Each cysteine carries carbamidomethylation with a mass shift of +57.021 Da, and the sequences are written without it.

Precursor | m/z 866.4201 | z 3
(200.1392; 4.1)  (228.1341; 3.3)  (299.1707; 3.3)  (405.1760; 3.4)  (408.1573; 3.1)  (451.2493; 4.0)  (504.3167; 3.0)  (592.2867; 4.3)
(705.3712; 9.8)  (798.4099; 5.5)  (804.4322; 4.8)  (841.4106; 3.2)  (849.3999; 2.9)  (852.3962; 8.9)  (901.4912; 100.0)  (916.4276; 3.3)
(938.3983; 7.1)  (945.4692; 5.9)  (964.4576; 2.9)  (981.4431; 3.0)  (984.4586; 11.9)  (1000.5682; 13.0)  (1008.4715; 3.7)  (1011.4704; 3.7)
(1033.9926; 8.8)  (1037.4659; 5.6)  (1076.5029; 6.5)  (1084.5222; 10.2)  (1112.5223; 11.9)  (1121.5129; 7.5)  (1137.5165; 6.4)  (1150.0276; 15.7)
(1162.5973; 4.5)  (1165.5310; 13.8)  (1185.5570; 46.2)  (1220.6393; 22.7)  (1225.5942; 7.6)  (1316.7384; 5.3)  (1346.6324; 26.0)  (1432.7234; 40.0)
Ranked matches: {"NIAMTVGNDVQPDGYVPVICGLSR with a sodium ion in place of a proton (+21.982 Da) (unlocalised)": "fairly confident, 90%"}
Protein: 2-isopropylmalate synthase (PPAR00522_LOCUS18002, A0A7S0VD69) | Residues: 113-136 | Precursor neutral mass: 2596.238 Da
Interpreted peaks: a2 (200.1392) | b2 (228.1341) | b3 (299.1707) | y8 2+ (451.2493) | y5 (592.2867) | y6 (705.3712) | y7 (804.4322) | y8 (901.4912) | b9 (938.3983) | y18 2+ (984.4586) | y9 (1000.5682) | y19 2+ (1033.9926) | b10 (1037.4659) | y20 2+ (1084.5222) | b11 (1165.5310) | y22 2+ (1185.5570) | y11 (1220.6393) | y13 (1432.7234)

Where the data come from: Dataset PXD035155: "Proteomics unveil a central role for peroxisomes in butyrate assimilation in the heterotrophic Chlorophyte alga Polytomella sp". Species of origin: Polytomella sp. SAG 198.80. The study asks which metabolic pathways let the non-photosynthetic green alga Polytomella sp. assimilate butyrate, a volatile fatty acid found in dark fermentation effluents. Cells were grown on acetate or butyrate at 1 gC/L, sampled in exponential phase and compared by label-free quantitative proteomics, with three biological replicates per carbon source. Experimental condition: strain: SAG 198.80; material: cells; medium: HBP medium with butyrate (1 gC/L); time: exponential growth phase. enzyme=trypsin. MS/MS acquired on Q Exactive HF.